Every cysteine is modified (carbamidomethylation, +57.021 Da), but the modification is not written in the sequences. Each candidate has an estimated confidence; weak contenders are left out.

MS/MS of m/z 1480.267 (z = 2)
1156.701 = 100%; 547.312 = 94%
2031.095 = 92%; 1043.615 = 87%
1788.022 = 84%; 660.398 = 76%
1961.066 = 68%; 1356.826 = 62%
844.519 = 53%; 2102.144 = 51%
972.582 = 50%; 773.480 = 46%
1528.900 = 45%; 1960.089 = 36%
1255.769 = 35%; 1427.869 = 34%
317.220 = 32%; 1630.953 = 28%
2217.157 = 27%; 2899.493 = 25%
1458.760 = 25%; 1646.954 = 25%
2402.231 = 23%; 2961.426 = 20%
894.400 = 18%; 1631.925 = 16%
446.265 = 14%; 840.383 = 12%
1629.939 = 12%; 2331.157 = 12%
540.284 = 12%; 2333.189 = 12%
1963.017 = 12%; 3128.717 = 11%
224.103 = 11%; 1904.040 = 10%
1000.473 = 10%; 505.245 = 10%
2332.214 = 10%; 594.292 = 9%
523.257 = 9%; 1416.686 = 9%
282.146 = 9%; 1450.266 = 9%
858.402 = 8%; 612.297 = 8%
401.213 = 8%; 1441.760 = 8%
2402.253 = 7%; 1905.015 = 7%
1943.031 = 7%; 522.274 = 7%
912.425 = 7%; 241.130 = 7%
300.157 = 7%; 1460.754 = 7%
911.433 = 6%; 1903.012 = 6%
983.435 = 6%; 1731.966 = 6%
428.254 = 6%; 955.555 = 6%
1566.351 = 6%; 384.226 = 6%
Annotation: b3-H2O (282.146); b3 (300.157); y3 (317.220); int LAQA (384.226); int ASK(+43.01)A (401.213); y4-H2O (428.254); y4 (446.265); b5-H2O (540.284); y5 (547.312); b6-NH3 (612.297); y6 (660.398); y7 (773.480); b8-H2O (840.383); y8 (844.519); b8 (858.402); b9-H2O (911.433); y9-NH3 (955.555); y9 (972.582); b10-NH3 (983.435); b10 (1000.473); y10 (1043.615); y11 (1156.701); y12 (1255.769); y13 (1356.826); y14 (1427.869); y15 (1528.900); y16 (1629.939); y18 (1788.022); y20-NH3 (1943.031); y20 (1960.089); y21 (2031.095); y22 (2102.144); y23 (2217.157); y25 (2402.231)
Call: EVASK(+43.01)ANDAAGDGTTTATVLAQAIITEGLK, fairly high, 90%
Monoisotopic mass: 2958.5146 Da | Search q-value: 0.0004 | Observed mass: 2958.519 Da

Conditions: The material is from Enterobacter cloacae. Experimental condition: strain: ATCC 23355; material: cell lysate; extract: streptavidin enrichment of click-labelled proteins. The peptides result from digestion with trypsin. Instrument: Q Exactive Plus. Fragments with a clear isotope pattern were recalculated as singly charged ions.